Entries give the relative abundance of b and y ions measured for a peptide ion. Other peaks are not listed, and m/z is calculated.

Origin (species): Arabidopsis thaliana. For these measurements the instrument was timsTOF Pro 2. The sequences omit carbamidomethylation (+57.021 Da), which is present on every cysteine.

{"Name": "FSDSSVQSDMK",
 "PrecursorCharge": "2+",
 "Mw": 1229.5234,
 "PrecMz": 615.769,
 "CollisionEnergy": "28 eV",
 "peaks": {"235.108": [0.53, "b2"], "350.135": [0.58, "b3"], "437.167": [0.29, "b4"], "480.212": [0.40, "y4"], "524.199": [0.43, "b5"], "608.271": [1.00, "y5"], "623.267": [0.65, "b6"], "707.339": [0.12, "y6"], "751.326": [0.29, "b7"], "794.371": [0.65, "y7"], "881.403": [0.13, "y8"], "996.430": [0.31, "y9"], "1083.462": [0.22, "y10"], "1084.425": [0.40, "b10"]}}

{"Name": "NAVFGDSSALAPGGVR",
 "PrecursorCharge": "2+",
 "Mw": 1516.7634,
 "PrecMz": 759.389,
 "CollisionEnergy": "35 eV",
 "peaks": {"285.156": [0.68, "b3"], "432.224": [0.67, "b4"], "485.283": [0.46, "y5"], "556.320": [0.57, "y6"], "669.404": [1.00, "y7"], "740.441": [0.33, "y8"], "827.473": [0.38, "y9"], "849.374": [0.30, "b9"], "914.505": [0.48, "y10"], "962.458": [0.12, "b10"], "1029.532": [0.40, "y11"], "1086.554": [0.49, "y12"], "1233.622": [0.41, "y13"], "1244.591": [0.27, "b14"], "1332.691": [0.29, "y14"]}}

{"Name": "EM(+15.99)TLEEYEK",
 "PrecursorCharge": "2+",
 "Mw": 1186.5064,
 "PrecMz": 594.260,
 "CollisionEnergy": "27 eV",
 "peaks": {"378.133": [1.00, "b3"], "439.219": [0.63, "y3"], "568.261": [0.74, "y4"], "620.260": [0.42, "b5"], "697.304": [0.54, "y5"], "810.388": [0.28, "y6"], "911.436": [0.29, "y7"]}}

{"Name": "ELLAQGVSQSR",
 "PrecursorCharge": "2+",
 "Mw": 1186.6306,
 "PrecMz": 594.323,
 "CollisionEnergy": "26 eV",
 "peaks": {"243.134": [0.78, "b2"], "356.218": [0.53, "b3"], "390.210": [0.48, "y3"], "477.242": [0.64, "y4"], "576.310": [0.66, "y5"], "612.335": [0.66, "b6"], "633.331": [0.88, "y6"], "711.404": [0.56, "b7"], "761.390": [1.00, "y7"], "798.436": [0.36, "b8"], "832.427": [0.48, "y8"], "945.511": [0.37, "y9"]}}

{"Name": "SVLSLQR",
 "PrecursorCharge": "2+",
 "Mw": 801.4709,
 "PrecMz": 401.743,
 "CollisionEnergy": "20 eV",
 "peaks": {"303.178": [0.24, "y2"], "416.262": [0.34, "y3"], "503.294": [0.22, "y4"], "616.378": [1.00, "y5"], "715.446": [0.21, "y6"]}}

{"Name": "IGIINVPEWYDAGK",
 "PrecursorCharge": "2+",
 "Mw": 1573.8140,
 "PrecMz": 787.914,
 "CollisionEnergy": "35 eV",
 "peaks": {"511.324": [0.67, "b5"], "610.392": [1.00, "b6"], "739.341": [0.67, "y6"], "965.436": [0.27, "y8"], "1022.567": [0.62, "b9"], "1064.505": [0.41, "y9"], "1178.548": [0.78, "y10"], "1291.632": [0.89, "y11"]}}

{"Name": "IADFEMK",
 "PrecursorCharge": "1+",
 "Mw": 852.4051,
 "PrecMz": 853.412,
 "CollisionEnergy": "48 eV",
 "peaks": {"300.155": [1.00, "b3"], "407.196": [0.37, "y3"], "447.224": [0.45, "b4"], "554.264": [0.43, "y4"], "576.266": [0.25, "b5"], "669.291": [0.59, "y5"], "707.307": [0.61, "b6"], "740.328": [0.38, "y6"]}}

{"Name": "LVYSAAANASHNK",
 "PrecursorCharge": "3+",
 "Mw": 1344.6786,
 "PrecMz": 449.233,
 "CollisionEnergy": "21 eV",
 "peaks": {"406.704": [0.60, "y8++"], "485.739": [0.14, "y10++"], "556.284": [0.47, "y5"], "567.270": [0.84, "y11++"], "616.805": [1.00, "y12++"], "670.327": [0.27, "y6"], "741.364": [0.47, "y7"], "883.438": [0.99, "y9"], "970.470": [0.27, "y10"]}}

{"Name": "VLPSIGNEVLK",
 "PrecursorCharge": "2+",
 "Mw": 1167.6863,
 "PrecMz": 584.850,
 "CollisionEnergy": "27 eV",
 "peaks": {"260.197": [0.91, "y2"], "659.372": [1.00, "y6"], "772.456": [0.94, "y7"], "810.436": [0.88, "b8"], "859.488": [0.76, "y8"], "956.541": [0.83, "y9"]}}

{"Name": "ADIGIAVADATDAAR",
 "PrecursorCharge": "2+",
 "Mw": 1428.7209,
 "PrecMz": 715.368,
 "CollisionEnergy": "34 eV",
 "peaks": {"317.193": [1.00, "y3"], "357.177": [0.94, "b4"], "470.261": [0.53, "b5"], "533.268": [0.62, "y5"], "604.305": [0.46, "y6"], "719.332": [0.78, "y7"], "790.369": [0.58, "y8"], "889.437": [0.82, "y9"], "960.474": [0.55, "y10"], "1130.580": [0.10, "y12"]}}

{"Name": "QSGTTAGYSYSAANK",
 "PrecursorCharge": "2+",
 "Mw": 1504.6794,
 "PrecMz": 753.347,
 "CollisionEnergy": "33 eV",
 "peaks": {"261.156": [0.21, "y2"], "332.193": [0.29, "y3"], "490.262": [0.52, "y5"], "653.325": [0.44, "y6"], "740.357": [0.38, "y7"], "903.421": [0.25, "y8"], "960.442": [1.00, "y9"], "1016.432": [0.28, "b10"], "1031.479": [0.42, "y10"], "1132.527": [0.32, "y11"], "1290.596": [0.16, "y13"], "1377.628": [0.29, "y14"]}}

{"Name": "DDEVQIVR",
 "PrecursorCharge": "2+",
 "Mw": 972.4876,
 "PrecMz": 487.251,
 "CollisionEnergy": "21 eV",
 "peaks": {"274.187": [0.47, "y2"], "360.104": [0.41, "b3"], "387.271": [0.58, "y3"], "459.172": [0.55, "b4"], "515.330": [0.61, "y4"], "587.231": [0.50, "b5"], "614.398": [1.00, "y5"], "700.315": [0.50, "b6"], "743.441": [0.61, "y6"]}}